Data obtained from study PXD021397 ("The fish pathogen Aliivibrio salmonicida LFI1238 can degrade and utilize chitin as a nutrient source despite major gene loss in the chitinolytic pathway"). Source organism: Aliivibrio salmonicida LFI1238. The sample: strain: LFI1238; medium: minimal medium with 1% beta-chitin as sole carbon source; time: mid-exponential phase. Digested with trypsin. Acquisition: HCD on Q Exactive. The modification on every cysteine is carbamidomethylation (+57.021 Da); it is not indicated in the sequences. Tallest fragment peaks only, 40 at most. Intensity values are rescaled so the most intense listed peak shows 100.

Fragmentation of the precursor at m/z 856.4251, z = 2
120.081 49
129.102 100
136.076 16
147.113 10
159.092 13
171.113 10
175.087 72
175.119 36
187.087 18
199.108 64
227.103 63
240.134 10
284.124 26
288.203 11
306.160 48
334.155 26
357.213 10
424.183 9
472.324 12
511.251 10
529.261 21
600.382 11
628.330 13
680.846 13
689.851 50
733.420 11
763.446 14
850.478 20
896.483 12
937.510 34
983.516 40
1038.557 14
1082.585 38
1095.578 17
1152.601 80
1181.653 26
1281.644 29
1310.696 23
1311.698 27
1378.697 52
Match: FWPEGGTSSYQALIR - 99%
PTMs: none | Theoretical neutral mass: 1710.8366 Da | Precursor mass error: -0.5 ppm | Intensity explained: 60% | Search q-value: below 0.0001 | From protein: Membrane associated secretion system protein (tadG, B6ER02) | Protein positions: 299-313 | Precursor neutral mass: 1710.836 Da | Order not fixed by the main ion series: F1-W2, A12-L13
Explained peaks: y(11) (1152.601), int PE-CO (199.108), int PE (227.103), y(13) (1378.697), y(13)++ (689.851), imm F (120.081), a(2) (306.160), y(1) (175.119), y(8) (937.510), y(12) (1281.644), b(2) (334.155), int PEG (284.124), y(7) (850.478), y(10) (1095.578), imm Y (136.076), y(6) (763.446), y(9) (1038.557), y(13)-H2O++ (680.846), imm W (159.092), y(4) (472.324), y(2) (288.203), y(5) (600.382)
Another precursor seems to contribute: DGVKEVVSYTLSLSGR [z=2] - b(5) (529.261), b(6) (628.330), y(7) (733.420), y(8) (896.483), y(9) (983.516), y(10) (1082.585), y(11) (1181.653), y(12) (1310.696)